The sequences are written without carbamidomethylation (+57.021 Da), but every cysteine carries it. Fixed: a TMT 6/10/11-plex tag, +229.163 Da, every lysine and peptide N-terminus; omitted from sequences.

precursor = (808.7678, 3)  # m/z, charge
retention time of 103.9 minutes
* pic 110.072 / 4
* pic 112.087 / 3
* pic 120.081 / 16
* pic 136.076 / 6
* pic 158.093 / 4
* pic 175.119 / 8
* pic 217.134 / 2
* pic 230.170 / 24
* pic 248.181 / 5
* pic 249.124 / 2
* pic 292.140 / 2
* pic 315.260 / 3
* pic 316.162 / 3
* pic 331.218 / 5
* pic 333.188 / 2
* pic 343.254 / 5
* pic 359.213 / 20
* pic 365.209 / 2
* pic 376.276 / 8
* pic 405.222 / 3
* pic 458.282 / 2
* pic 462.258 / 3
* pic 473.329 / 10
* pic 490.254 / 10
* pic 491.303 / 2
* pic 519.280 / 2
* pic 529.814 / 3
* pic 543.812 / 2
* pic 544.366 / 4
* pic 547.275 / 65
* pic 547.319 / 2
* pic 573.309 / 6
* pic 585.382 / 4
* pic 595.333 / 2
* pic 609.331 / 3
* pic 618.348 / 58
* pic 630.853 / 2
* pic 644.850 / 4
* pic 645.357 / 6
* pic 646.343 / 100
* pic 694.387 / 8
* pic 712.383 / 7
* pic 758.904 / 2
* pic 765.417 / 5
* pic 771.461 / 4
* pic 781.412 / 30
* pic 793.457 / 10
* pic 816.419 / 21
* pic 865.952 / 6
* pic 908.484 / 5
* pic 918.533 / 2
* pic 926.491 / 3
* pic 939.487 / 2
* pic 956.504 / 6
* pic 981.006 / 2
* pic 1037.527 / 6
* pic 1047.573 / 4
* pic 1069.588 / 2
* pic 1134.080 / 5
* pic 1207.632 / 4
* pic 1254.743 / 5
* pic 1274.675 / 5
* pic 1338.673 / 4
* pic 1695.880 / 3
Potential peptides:
1. EVDRPFLMAVEDVFTITGR (confidence 0.99)
Modified residues: only the fixed ones
Chemical formula: C106[13C]4H175N26[15N]O32S
Calculated mass: 2423.2722 Da
Mass error: +3.9 ppm
Share of listed intensity explained: 37%
Bonds covered: 14 of 18
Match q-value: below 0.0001
Protein match: Elongation factor Tu (tuf, P33171)
Protein positions: 216-234
Species: Synechococcus elongatus
Precursor neutral mass: 2423.282 Da
Order taken from the database: P5-L7, T15-I16, T17-G18
Explained peaks: 112.087 Imm-R-NH3, 120.081 Imm-F, 158.093 y1-NH3, 175.119 y1, 230.170 cleaved tag, 316.162 y3-NH3, 331.218 a1, 333.188 y3, 359.213 b1, 365.209 b4²⁺, 405.222 b5-NH3²⁺, 458.282 b2, 543.812 b7²⁺, 547.319 y5, 573.309 b3, 609.331 b8²⁺, 644.850 b9²⁺, 645.357 b9²⁺ iso1, 694.387 y6, 712.383 b4-NH3, 758.904 b11²⁺, 793.457 y7, 816.419 b12²⁺, 865.952 b13²⁺, 908.484 y8, 926.491 y16²⁺, 939.487 b14²⁺, 956.504 b6-NH3, 981.006 b15-H2O²⁺, 1037.527 y9, 1069.588 b7-NH3, 1207.632 y11, 1338.673 y12, 1695.880 y15

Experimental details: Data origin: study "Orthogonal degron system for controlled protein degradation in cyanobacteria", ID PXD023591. The sample comes from Synechococcus elongatus PCC 7942 = FACHB-805. Proteins were digested with trypsin.